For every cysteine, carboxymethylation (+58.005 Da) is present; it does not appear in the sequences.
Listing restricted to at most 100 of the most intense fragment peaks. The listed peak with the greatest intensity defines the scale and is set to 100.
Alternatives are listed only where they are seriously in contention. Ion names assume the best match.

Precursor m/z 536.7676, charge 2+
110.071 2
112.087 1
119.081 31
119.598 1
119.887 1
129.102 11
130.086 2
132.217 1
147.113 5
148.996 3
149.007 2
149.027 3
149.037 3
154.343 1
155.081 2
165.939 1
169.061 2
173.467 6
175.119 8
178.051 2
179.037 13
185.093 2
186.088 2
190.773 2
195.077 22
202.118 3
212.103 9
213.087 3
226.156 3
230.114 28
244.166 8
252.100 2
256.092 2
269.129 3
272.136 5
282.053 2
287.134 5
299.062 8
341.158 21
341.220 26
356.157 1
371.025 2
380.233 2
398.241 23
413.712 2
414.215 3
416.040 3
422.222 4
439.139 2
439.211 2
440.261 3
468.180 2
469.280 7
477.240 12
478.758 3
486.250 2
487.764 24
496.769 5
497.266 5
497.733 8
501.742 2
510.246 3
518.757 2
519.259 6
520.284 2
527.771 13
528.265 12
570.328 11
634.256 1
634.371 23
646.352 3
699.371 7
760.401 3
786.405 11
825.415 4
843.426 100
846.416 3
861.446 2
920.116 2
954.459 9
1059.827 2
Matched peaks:
147.113,y1
244.166,y2
341.220,y3
398.241,y4
469.280,y5
570.328,y6
699.371,y7
786.405,y8
843.426,y9
422.222,y9^2
486.250,y10^2
230.114,b2
287.134,b3
129.102,y1-18
130.086,y1-17
226.156,y2-18
380.233,y4-18
825.415,y9-18
954.459,y10-17
477.240,y10-18^2
212.103,b2-18
213.087,b2-17
269.129,b3-18
356.157,b4-18
202.118,a2
527.771,precursor-18^2
528.265,precursor-17^2
155.081,internal-GP
186.088,internal-QG
Match: TQGSETAGPPK
P(correct): 99%
Elemental formula: C44H73N13O18 | Calculated mass: 1071.5197 Da | Cleavages seen: 10 of 10 | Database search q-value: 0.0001 | From protein: Surfeit locus protein 6 (SURF6, O75683) | Taxon: Homo sapiens | Observed mass: 1071.521 Da

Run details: Biological source: Homo sapiens. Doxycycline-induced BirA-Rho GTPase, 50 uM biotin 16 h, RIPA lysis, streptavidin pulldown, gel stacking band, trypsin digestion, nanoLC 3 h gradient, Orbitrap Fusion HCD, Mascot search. Conditions of this sample: material: immortalized podocytes, streptavidin pulldown; treatment: BioID bait Cdc42; genotype: wild type. Protein digestion was performed with trypsin. The instrument was Orbitrap Fusion.